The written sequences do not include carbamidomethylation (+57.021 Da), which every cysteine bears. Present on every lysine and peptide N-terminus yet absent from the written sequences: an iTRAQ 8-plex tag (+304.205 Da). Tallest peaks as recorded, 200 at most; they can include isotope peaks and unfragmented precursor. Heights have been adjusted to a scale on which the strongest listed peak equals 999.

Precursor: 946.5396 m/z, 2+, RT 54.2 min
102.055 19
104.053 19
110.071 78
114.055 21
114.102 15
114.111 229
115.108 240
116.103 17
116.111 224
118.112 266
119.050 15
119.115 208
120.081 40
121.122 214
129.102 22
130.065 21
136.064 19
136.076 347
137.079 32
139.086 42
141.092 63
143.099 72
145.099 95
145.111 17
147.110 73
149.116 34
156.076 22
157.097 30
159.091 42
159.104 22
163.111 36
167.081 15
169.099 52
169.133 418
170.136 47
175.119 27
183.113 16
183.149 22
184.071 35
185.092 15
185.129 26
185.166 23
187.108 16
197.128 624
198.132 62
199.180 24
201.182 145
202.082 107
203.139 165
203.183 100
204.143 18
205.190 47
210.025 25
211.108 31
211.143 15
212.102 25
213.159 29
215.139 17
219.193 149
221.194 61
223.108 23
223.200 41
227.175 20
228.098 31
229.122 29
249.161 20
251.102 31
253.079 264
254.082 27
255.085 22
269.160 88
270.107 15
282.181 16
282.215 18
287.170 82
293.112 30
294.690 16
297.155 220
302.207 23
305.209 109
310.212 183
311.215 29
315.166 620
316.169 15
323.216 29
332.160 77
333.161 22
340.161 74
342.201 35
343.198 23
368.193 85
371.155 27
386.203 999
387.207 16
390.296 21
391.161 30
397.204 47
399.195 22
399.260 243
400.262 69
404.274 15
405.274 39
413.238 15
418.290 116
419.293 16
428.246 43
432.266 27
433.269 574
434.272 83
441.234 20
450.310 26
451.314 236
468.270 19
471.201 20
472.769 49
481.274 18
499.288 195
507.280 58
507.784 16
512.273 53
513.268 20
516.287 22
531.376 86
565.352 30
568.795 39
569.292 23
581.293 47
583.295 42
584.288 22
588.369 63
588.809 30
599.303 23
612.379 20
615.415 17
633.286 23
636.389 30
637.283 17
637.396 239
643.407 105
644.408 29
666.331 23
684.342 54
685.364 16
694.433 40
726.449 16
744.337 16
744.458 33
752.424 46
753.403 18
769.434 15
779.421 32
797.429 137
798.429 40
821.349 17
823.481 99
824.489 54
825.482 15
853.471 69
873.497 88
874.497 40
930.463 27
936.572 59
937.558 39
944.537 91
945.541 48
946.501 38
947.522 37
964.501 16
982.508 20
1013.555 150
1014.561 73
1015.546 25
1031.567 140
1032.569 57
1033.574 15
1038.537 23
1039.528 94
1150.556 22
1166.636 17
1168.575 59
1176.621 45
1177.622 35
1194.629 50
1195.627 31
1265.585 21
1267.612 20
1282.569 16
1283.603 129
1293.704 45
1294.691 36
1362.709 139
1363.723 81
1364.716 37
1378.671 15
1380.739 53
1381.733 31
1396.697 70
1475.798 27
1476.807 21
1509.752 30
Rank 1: QPITEASYVSIPVIA
Posterior probability: 85%
Alternatives: QPITEASYVSIPVLA (prob. 15%)
Chemical formula: C80[13C]7H142N19[15N]O26 | Monoisotopic mass: 1891.0609 Da | Precursor mass error: +2.0 ppm | Order not fixed by the main ion series: P2-I3, I14-A15
What each peak is (top candidate):
ion	m/z
imm(E)	102.06
reporter	114.10
reporter	114.11
reporter	115.11
reporter	116.10
reporter	116.11
reporter	118.11
reporter	119.12
reporter	121.12
imm(Y)	136.08
imm(Y) M+1	137.08
y2-H2O+	185.13
y2+	203.14
y2+ M+1	204.14
y3+	302.21
internal IPV	310.21
internal IPV M+1	311.22
y4+	399.26
y4+ M+1	400.26
a1+	405.27
b1+	433.27
b1+ M+1	434.27
internal PITE	441.23
internal PITEA	512.27
internal PITEAS	599.30
a3+	615.42
b3+	643.41
b3+ M+1	644.41
b4-H2O+	726.45
b4+	744.46
b5+	873.50
b5+ M+1	874.50
b6+	944.54
b6+ M+1	945.54
b7-H2O+	1013.56
b7-H2O+ M+1	1014.56
b7+	1031.57
b7+ M+1	1032.57
b7+ M+2	1033.57
a8+	1166.64
b8-H2O+	1176.62
b8-H2O+ M+1	1177.62
b8+	1194.63
b8+ M+1	1195.63
b9+	1293.70
b10-H2O+	1362.71
b10-H2O+ M+1	1363.72
b10-H2O+ M+2	1364.72
b10+	1380.74
b10+ M+1	1381.73
b11-H2O+	1475.80
b11-H2O+ M+1	1476.81

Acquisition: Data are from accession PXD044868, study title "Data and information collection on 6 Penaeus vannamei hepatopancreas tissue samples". The origin of the sample is Penaeus vannamei. Sample details: material: hepatopancreas; treatment: white spot syndrome virus infection; time: 12 h post infection. The protease here was trypsin. Instrument for these spectra: Q Exactive HF.